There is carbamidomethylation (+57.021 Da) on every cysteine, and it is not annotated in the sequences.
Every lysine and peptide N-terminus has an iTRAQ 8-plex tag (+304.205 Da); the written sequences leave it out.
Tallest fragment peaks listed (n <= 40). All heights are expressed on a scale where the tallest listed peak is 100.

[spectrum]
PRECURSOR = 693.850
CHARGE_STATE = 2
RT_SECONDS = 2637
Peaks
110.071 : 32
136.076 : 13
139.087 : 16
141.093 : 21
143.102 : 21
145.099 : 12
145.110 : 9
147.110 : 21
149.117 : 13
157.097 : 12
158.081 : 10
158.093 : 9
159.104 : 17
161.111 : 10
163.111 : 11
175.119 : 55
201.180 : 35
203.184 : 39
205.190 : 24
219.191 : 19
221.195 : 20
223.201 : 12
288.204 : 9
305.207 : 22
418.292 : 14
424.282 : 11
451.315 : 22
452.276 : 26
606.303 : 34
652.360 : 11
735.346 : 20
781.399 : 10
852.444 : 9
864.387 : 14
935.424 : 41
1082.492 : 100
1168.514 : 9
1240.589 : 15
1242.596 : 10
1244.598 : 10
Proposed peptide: FAEEACSLR
Certainty: firm
Alternatives: none in contention
PTMs: only the fixed ones; Calculated mass: 1385.6916 Da; Explained intensity: 31%; Cleavages seen: 7 of 8
Identified fragments:
y1-NH3 158.093
y1 175.119
y2 288.204
a1 424.282
b1 452.276
y5 606.303
b3 652.360
y6 735.346
b4 781.399
b5 852.444
y7 864.387
y8 935.424

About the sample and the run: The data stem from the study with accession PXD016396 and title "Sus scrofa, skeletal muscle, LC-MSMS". Derived from Sus scrofa domesticus. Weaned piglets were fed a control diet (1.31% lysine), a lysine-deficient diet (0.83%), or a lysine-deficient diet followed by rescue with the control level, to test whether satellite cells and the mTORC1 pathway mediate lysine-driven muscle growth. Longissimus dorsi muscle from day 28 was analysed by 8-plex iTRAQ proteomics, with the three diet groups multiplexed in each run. Sample conditions: run type: fraction series; strain: Duroc x Landrace x Large White crossbred; material: longissimus dorsi skeletal muscle; multiplexed diets: control (1.31% lysine), lysine deficiency (0.83% lysine), lysine rescue, pooled reference; fraction: 10. Peptides were generated by digestion with trypsin. Acquisition: HCD on Orbitrap Fusion.